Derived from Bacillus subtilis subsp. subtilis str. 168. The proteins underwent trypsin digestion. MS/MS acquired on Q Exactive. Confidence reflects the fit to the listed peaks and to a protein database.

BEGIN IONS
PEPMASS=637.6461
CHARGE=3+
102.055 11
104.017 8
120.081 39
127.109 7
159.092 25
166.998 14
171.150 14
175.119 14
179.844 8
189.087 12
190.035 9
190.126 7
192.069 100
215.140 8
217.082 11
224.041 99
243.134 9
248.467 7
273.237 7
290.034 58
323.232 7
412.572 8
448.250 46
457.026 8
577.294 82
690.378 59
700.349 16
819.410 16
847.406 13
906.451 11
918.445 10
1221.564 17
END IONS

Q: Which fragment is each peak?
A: y1 = 175.119, y4 = 448.250, y5 = 577.294, y6 = 690.378, y7 = 819.410, y8 = 906.451, b5 = 700.349, b6 = 847.406, b7 = 918.445, b10 = 1221.564, internal-SE-CO = 189.087, internal-EI-CO = 215.140, internal-SE = 217.082, internal-EI = 243.134, imm E = 102.055, imm F = 120.081, imm W = 159.092

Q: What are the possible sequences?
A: WIRDEFASSEIETATR
Estimated confidence: very strong
Competing matches: none

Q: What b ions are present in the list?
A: b5, b6, b7 and b10.

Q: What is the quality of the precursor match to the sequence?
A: The calculated m/z equals 637.6463; accordingly, the error equals -0.3 ppm.

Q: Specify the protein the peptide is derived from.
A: Gluconokinase (gntK, P12011), residues 305 to 320.

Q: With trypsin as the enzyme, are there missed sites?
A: 1 (after R3).